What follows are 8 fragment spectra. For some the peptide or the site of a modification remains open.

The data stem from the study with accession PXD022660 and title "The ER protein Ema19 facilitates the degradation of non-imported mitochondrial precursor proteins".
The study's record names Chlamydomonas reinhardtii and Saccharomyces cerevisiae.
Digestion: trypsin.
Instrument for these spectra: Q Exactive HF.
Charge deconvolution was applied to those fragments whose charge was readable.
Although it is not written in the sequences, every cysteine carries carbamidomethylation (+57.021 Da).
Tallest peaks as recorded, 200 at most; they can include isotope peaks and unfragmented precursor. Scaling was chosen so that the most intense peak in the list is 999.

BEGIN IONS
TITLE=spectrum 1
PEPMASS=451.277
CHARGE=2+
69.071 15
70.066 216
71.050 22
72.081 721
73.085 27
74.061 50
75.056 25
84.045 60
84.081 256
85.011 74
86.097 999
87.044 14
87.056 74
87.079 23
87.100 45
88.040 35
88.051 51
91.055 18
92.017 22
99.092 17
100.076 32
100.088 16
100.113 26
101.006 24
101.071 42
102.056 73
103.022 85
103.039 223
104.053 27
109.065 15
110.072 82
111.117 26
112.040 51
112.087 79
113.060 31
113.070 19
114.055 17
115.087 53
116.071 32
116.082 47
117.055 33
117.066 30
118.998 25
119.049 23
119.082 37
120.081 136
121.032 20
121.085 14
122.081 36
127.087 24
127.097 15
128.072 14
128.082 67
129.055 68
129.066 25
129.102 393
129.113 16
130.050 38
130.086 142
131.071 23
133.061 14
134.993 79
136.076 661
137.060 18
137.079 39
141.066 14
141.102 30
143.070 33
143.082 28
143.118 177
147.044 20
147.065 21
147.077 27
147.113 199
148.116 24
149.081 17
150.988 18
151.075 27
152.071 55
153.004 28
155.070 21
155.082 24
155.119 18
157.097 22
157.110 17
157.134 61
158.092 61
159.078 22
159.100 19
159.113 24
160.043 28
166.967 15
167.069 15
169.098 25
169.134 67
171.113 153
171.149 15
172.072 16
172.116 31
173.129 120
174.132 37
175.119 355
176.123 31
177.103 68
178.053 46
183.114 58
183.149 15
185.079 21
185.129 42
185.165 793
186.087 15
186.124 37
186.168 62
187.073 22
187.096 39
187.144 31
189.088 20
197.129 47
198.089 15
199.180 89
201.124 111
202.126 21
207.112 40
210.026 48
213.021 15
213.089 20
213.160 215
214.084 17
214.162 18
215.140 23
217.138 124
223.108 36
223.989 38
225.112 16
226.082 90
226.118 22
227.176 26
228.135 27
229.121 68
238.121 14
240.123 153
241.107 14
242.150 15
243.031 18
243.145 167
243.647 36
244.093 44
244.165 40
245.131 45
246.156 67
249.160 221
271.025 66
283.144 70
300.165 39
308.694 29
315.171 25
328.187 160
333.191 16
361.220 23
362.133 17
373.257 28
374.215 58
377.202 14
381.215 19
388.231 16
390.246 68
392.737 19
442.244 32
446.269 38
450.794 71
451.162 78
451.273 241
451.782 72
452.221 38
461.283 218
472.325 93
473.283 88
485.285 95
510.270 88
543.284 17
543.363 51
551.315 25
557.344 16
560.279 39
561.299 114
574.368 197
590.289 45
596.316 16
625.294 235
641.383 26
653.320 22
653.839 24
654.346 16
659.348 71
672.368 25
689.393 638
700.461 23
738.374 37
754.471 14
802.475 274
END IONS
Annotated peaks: [(147.11, "y1"), (390.25, "y3"), (461.28, "y4"), (574.37, "y5"), (689.39, "y6"), (802.48, "y7"), (213.16, "b2"), (328.19, "b3"), (129.10, "y1-H2O"), (130.09, "y1-NH3"), (557.34, "y5-NH3"), (672.37, "y6-NH3"), (392.74, "y7-H2O++"), (185.17, "a2"), (72.08, "imm. V"), (84.08, "imm. K-NH3"), (86.10, "imm. L/I"), (88.04, "imm. D"), (112.09, "imm. R-NH3"), (129.11, "imm. R"), (73.09, "imm. V 13C"), (148.12, "y1 13C"), (186.17, "a2 13C"), (214.16, "b2 13C")]
ID: VLDLASRK
Confidence in the match: 0.98
Mods: none | Calculated monoisotopic mass: 900.5393 Da

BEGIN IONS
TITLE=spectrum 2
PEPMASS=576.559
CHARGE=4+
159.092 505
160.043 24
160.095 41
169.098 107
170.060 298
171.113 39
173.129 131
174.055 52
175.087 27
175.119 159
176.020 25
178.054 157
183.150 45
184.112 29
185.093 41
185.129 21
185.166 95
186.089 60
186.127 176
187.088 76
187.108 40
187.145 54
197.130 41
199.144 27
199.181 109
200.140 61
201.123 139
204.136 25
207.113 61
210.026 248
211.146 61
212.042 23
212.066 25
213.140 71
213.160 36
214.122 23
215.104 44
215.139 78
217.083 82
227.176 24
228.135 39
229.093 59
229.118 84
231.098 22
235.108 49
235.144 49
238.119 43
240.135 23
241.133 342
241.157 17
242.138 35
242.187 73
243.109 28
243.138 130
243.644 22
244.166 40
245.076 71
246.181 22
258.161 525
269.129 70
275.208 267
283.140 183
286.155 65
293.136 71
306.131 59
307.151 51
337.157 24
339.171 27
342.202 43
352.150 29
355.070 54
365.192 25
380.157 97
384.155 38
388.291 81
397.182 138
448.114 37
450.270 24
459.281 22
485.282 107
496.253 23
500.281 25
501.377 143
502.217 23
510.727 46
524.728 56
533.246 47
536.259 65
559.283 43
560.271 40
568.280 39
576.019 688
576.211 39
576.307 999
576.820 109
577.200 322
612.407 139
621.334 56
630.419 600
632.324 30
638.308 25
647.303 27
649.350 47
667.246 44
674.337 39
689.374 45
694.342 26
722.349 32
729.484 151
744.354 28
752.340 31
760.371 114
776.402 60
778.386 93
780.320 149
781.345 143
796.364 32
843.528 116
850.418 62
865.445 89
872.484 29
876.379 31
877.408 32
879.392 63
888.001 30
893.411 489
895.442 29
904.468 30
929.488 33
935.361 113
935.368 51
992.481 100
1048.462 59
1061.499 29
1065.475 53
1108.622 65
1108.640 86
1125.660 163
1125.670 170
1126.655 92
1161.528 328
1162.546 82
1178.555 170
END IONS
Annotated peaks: [(275.21, "y2"), (388.29, "y3"), (501.38, "y4"), (630.42, "y5"), (729.48, "y6"), (843.53, "y7"), (1125.66, "y10"), (286.16, "b2"), (1065.48, "b9"), (533.25, "b9++"), (1178.56, "b10"), (638.31, "b11++"), (612.41, "y5-H2O"), (1108.64, "y10-NH3"), (935.36, "b8-NH3"), (524.73, "b9-NH3++"), (1161.53, "b10-NH3"), (893.41, "b16-NH3++"), (258.16, "a2"), (283.14, "internal PAN"), (342.20, "internal VEL"), (365.19, "internal NHL"), (397.18, "internal PANN"), (496.25, "internal PANNV"), (159.09, "imm. W"), (160.10, "imm. W 13C"), (1126.66, "y10 13C")]
ID: WVDENGNHLLPANNVELIKK
Confidence in the match: 0.90
Mods: none | Calculated monoisotopic mass: 2302.2070 Da

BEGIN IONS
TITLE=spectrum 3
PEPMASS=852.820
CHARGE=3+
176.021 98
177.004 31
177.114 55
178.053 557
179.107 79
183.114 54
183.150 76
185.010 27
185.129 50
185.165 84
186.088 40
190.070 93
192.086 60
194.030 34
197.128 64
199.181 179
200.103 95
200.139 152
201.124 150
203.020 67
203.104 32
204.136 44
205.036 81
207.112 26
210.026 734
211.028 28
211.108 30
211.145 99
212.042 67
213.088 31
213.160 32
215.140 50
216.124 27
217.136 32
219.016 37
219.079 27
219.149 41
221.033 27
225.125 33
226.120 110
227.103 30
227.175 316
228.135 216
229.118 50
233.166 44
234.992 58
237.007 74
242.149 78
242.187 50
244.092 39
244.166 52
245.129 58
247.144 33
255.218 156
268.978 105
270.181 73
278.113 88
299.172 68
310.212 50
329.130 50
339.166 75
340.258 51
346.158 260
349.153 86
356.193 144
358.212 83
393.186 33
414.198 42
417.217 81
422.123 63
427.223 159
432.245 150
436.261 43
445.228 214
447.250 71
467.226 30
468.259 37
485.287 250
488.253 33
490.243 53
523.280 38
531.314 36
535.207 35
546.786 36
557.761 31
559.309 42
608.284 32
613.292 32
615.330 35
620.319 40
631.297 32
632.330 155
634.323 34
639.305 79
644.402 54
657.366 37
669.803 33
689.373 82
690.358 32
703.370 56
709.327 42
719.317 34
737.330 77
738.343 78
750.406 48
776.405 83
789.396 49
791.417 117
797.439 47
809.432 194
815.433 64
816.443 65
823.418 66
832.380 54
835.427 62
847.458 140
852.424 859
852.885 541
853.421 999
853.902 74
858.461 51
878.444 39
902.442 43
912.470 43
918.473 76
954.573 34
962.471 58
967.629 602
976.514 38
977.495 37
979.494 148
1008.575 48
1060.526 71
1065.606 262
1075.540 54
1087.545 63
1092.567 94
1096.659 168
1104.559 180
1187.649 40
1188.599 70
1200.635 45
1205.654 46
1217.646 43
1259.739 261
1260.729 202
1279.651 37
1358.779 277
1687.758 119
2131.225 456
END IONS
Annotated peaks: [(204.14, "y2"), (447.25, "y4"), (1008.58, "y9"), (1065.61, "y20++"), (228.14, "b2"), (356.19, "b3"), (427.22, "b4"), (1205.65, "b23++"), (211.11, "b2-NH3"), (339.17, "b3-NH3"), (200.14, "a2")]
ID: NIQAPPGAISPILLYFSTLLDKGK
Confidence in the match: 0.90
Mods: none | Calculated monoisotopic mass: 2555.4363 Da

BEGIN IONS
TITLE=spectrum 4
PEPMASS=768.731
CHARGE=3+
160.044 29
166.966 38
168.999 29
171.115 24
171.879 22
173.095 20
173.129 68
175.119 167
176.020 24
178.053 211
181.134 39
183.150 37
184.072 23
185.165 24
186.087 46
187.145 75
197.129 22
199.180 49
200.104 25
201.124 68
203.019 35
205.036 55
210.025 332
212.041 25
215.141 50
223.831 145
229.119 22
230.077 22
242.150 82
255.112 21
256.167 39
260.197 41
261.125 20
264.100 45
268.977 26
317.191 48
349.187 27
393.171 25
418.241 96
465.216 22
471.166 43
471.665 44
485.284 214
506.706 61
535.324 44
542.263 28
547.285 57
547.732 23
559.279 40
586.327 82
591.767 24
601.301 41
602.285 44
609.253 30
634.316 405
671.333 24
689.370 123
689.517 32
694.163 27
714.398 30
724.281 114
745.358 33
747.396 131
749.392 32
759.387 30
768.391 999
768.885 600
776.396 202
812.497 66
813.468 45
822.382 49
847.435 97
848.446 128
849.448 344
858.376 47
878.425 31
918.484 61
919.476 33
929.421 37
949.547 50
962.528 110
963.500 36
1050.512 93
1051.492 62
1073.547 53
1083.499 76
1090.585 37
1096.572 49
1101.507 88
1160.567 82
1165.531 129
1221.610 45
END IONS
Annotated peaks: [(260.20, "y2"), (535.32, "y4"), (849.45, "y7"), (962.53, "y8"), (1090.59, "y9"), (858.38, "b7"), (929.42, "b8"), (465.22, "b8++"), (1101.51, "b10"), (1083.50, "b10-H2O")]
ID: KVEEEENAATLQLGQEFQLK
Confidence in the match: 0.90
Mods: none | Calculated monoisotopic mass: 2303.1645 Da

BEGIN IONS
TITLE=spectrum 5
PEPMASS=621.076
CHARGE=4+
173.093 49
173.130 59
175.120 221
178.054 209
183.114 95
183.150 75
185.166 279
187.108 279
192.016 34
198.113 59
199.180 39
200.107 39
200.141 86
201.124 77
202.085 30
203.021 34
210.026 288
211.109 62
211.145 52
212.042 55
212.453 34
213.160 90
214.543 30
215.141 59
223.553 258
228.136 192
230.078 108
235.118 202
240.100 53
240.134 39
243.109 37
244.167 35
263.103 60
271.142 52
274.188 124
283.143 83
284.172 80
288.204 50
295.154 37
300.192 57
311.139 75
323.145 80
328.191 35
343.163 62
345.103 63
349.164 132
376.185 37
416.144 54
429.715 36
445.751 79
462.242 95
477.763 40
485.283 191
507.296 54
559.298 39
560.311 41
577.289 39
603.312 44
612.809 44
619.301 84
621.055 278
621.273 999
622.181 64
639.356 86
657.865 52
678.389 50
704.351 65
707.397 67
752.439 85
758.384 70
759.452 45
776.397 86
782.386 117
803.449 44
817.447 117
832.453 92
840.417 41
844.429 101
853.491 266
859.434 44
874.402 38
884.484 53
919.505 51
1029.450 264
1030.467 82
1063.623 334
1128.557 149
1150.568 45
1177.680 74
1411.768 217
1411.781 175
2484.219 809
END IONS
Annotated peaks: [(284.17, "y2"), (639.36, "y5"), (752.44, "y6"), (853.49, "y7"), (1063.62, "y9"), (1177.68, "y10"), (657.87, "y11++"), (1411.78, "y12"), (919.51, "y16++"), (187.11, "b2"), (300.19, "b3")]
ID: SVINDDANQLPHNPLTLQNLHK
Confidence in the match: 0.99
Mods: none | Calculated monoisotopic mass: 2480.2772 Da

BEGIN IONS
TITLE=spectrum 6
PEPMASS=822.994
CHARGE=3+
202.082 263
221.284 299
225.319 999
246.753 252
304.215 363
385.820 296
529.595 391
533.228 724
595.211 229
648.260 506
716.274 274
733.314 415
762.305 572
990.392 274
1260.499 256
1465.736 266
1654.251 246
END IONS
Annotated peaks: [(533.23, "y5"), (648.26, "y6"), (762.31, "y7"), (990.39, "y9"), (733.31, "b8"), (202.08, "internal NS")]
ID: GNSSNSSVSNNSNNNNNNDGGDER
Confidence in the match: 0.60
Lower-ranked matches: other, 0.40

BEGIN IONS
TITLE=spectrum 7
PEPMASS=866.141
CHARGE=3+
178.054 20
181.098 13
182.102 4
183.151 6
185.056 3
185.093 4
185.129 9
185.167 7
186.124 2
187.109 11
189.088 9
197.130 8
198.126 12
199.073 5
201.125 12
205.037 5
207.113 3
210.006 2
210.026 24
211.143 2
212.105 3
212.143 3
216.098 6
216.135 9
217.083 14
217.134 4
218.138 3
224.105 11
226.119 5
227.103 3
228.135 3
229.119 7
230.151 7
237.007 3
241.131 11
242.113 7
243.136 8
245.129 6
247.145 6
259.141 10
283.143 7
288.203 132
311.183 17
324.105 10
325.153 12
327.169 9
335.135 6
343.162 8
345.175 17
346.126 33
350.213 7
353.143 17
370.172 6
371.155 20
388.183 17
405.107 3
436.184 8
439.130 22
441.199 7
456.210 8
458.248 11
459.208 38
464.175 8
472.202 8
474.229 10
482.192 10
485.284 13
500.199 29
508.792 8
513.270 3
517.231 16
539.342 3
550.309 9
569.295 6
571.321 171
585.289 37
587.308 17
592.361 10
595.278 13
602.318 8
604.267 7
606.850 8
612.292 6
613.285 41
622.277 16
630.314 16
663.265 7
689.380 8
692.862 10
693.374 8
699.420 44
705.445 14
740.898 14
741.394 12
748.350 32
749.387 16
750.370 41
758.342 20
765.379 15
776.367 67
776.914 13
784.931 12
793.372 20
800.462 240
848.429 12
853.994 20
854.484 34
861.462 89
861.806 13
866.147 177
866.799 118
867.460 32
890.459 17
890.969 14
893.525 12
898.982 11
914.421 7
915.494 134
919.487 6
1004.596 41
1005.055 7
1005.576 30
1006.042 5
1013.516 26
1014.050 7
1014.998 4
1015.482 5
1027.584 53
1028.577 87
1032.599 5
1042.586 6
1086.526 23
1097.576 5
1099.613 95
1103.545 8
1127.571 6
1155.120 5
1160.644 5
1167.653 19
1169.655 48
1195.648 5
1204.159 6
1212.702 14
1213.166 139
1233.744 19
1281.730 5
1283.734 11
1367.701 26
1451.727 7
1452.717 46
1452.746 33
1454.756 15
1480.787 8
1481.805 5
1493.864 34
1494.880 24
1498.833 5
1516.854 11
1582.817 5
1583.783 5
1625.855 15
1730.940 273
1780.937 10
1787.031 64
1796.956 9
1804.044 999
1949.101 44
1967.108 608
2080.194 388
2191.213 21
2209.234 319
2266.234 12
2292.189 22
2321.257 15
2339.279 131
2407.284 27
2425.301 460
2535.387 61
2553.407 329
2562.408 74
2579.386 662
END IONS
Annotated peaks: [(1099.61, "y10"), (550.31, "y10++"), (1212.70, "y11"), (606.85, "y11++"), (1283.73, "y12"), (2339.28, "y21"), (187.11, "b2"), (2266.23, "b22"), (854.48, "y8-NH3"), (919.49, "y17-H2O++"), (2321.26, "y21-H2O"), (1367.70, "b13-NH3"), (1480.79, "b14-NH3"), (230.15, "a3"), (866.15, "p+++")]
ID: VSAELLQQLAEMALDLDAGALLRR
Confidence in the match: 0.90
Mods: none | Calculated monoisotopic mass: 2595.4054 Da

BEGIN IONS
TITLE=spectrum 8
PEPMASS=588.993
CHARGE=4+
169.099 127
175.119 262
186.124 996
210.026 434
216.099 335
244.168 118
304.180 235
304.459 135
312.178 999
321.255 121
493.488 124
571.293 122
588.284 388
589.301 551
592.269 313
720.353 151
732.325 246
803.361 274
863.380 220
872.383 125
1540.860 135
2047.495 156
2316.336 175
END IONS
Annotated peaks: [(175.12, "y1"), (312.18, "y2"), (872.38, "y7"), (186.12, "a2"), (216.10, "internal QS")]
ID: NVPHGCEGSEDNGQSDDKDHR
Confidence in the match: 0.60
Lower-ranked matches: other, 0.40